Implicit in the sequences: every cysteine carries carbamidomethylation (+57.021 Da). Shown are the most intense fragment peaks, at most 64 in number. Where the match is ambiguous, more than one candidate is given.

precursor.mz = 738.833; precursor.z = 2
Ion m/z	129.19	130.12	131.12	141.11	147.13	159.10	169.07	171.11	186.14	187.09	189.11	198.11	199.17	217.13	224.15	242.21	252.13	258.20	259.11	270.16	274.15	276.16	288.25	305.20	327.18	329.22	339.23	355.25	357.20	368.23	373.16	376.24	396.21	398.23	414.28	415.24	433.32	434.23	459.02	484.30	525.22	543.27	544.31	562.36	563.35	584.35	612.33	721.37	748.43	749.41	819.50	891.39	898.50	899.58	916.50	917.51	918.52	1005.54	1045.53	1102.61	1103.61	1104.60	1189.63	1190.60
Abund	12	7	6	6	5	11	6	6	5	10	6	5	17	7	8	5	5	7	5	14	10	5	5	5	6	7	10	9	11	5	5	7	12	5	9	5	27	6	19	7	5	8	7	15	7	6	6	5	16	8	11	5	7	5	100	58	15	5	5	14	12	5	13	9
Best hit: ESASGEPAWEGAGTK
Estimated confidence: very high, 99%
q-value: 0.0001
Observed mass: 1475.651 Da
Order not fixed by the main ion series: E1-S2, G13-T14
Interpreted peaks:
129.19 → y1-H2O
147.13 → y1
159.10 → immonium W
189.11 → a2
199.17 → b2-H2O
217.13 → b2
270.16 → b3-H2O
305.20 → y3
357.20 → b4-H2O
376.24 → y4
414.28 → b5-H2O
433.32 → y5
434.23 → y5 isotope
459.02 → y9++
543.27 → b6-H2O
562.36 → y6
563.35 → y6 isotope
748.43 → y7
749.41 → y7 isotope
819.50 → y8
898.50 → y9-H2O
916.50 → y9
917.51 → y9 isotope
1045.53 → y10
1102.61 → y11
1103.61 → y11 isotope
1189.63 → y12
1190.60 → y12 isotope

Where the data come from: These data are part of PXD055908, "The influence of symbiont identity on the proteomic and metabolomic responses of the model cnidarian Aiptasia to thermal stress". The sample was obtained from Exaiptasia diaphana. The peptides result from digestion with trypsin. Mass spectrometer Orbitrap Fusion Lumos, fragmentation HCD. Fragment tolerance: 0.5 m/z.